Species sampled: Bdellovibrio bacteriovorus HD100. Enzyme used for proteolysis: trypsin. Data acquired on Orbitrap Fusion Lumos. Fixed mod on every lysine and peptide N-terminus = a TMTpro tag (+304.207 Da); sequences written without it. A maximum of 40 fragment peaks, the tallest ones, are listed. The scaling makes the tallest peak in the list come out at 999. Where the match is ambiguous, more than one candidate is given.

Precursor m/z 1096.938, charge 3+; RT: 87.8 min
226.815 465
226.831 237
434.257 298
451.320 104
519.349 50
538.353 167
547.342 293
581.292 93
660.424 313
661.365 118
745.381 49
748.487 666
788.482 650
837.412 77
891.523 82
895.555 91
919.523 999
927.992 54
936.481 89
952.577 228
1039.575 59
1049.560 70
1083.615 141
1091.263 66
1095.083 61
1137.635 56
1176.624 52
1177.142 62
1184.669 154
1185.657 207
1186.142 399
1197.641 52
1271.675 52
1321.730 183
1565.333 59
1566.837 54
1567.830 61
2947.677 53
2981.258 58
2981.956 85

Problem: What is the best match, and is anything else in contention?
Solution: EIIQMPPGTVEAGQVIHTMGFPLSK [firm]

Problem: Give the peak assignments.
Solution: b5 (919.523) | y4 (748.487) | b4 (788.482) | b3 (660.424) | b1 (434.257) | b2 (547.342) | y6 (952.577) | y20++ (1185.657) | y9 (1321.730) | y2 (538.353) | y8 (1184.669) | y7 (1083.615) | y9++ (661.365) | y1 (451.320) | internal PPGTVE (581.292) | y5 (895.555) | a5 (891.523) | precursor-NH3+++ (1091.263) | y20-NH3++ (1177.142) | b18-NH3++ (1095.083) | y20-H2O++ (1176.624) | b20++ (1197.641) | a2 (519.349)

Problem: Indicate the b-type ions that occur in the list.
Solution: b1, b2, b3, b4, b5 and b20.

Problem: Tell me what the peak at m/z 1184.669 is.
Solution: The peak at m/z 1184.669 is assigned to y8, which represents the last 8 residues (TMGFPLSK), charge 1+.